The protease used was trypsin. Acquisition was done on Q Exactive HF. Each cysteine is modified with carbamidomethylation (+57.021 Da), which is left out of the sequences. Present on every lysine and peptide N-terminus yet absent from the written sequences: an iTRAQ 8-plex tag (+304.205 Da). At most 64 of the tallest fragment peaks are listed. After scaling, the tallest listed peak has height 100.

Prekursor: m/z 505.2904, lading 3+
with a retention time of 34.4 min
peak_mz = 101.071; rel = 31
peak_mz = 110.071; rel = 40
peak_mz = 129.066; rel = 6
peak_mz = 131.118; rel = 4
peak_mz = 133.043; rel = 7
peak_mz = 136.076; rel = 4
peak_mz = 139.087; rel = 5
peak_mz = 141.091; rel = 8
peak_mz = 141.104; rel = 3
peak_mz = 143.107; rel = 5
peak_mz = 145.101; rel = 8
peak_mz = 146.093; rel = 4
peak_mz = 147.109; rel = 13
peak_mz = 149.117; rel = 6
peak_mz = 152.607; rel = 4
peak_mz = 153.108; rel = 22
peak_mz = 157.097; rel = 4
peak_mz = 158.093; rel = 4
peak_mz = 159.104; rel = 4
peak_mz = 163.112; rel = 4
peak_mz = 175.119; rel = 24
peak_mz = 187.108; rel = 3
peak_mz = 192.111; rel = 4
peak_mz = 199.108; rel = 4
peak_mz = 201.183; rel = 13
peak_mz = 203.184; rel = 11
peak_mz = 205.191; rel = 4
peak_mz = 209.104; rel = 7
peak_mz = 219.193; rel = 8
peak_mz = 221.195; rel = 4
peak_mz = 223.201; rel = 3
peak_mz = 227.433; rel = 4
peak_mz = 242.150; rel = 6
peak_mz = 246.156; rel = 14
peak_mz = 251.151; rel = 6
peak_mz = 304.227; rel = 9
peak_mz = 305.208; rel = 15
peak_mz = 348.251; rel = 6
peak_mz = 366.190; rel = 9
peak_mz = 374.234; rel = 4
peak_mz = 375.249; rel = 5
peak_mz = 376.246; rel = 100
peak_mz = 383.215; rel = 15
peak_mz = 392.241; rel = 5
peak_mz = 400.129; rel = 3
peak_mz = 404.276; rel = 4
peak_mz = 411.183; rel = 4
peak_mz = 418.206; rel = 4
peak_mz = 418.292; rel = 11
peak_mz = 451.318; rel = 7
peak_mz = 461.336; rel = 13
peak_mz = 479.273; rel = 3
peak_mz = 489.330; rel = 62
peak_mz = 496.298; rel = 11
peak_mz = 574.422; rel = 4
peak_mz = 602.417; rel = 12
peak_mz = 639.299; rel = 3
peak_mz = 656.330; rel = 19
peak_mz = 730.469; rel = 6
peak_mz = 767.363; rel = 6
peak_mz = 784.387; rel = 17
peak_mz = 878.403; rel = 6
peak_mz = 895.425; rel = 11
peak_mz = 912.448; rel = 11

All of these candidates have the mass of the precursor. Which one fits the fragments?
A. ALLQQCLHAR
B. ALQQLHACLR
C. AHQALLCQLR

A, namely ALLQQCLHAR.

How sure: 99%
Fragment matches: {"101.07": "immonium Q", "110.07": "immonium H", "133.04": "immonium C(cam)", "158.09": "y1-NH3", "175.12": "y1", "192.11": "y3++", "209.10": "internal HA", "242.15": "internal LQ", "246.16": "y2", "251.15": "internal LH", "348.25": "a1", "366.19": "y3-NH3", "376.25": "b1", "383.22": "y3", "411.18": "internal CLH", "461.34": "a2", "479.27": "y4-NH3", "489.33": "b2", "496.30": "y4", "574.42": "a3", "602.42": "b3", "639.30": "y5-NH3", "656.33": "y5", "730.47": "b4", "767.36": "y6-NH3", "784.39": "y6", "895.43": "y7-NH3", "912.45": "y7"}